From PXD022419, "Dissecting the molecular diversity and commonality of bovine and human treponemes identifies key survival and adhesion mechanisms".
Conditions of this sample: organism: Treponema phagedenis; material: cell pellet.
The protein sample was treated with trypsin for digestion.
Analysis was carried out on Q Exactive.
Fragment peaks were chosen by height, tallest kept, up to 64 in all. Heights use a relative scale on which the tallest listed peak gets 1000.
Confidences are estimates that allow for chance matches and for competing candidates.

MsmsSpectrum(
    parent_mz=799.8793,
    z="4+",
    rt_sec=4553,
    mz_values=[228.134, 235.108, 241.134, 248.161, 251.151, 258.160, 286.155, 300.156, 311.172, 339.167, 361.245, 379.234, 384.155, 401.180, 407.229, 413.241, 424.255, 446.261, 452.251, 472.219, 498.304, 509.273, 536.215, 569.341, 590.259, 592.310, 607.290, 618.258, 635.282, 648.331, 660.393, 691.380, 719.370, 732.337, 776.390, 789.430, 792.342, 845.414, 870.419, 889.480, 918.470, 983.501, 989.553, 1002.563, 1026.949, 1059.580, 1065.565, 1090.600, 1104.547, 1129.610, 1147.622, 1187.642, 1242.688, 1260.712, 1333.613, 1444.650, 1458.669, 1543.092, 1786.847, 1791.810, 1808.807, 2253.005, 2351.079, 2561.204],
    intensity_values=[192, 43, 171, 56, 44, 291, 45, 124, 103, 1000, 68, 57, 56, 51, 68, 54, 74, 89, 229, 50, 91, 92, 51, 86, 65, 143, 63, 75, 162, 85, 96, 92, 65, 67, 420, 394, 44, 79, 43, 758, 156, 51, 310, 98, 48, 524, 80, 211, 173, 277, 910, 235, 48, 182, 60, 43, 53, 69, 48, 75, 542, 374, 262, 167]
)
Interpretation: WVDAYPIVSIEDPLDQNDWEGYAHITK with a sodium ion in place of a proton (+21.982 Da) (unlocalised)
Estimated confidence: 90%
Alternatives: none
Protein: Enolase (eno, A0AAE6M6D2)
Marked peaks:
248.161	y2+
258.160	a2+
286.155	b2+
361.245	y3+
401.180	b3+
472.219	b4+
498.304	y4+
536.215	WEGY internal
569.341	y5+
607.290	a5+
635.282	b5+
732.337	b6+
789.430	y7+
845.414	b7+
918.470	y8+
1026.949	y17++
1104.547	y9+
1333.613	y11+
1444.650	y12-NH3+
1791.810	y15-NH3+
1808.807	y15+
2253.005	y19+